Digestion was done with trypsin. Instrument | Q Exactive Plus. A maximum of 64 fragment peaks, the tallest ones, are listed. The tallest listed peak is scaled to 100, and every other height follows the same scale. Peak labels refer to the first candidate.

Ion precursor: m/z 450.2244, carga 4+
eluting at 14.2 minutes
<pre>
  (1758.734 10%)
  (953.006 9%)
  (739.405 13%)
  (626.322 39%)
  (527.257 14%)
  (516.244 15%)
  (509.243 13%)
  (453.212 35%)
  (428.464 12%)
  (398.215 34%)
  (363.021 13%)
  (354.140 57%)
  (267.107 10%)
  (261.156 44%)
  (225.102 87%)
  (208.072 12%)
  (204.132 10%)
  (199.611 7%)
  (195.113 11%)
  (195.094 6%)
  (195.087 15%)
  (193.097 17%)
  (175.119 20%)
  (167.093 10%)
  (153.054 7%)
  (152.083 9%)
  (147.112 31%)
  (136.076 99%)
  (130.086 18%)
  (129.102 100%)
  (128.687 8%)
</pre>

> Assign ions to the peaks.
y_1 = 147.112, y_2 = 204.132, y_3 = 261.156, y_4 = 398.215, y_4 2+ = 199.611, y_5 = 527.257, y_6 = 626.322, y_7 = 739.405, y_15 4+ = 428.464, b_2 = 225.102, b_3 = 354.140, b_4 = 453.212, y_1-H2O = 129.102, y_1-NH3 = 130.086, y_5-H2O = 509.243, int. HG-CO = 167.093, int. HG = 195.087, int. HE = 267.107, immonium Y = 136.076

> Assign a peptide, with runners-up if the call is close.
SHEVKEEGYLVEHGGK
Confidence: firm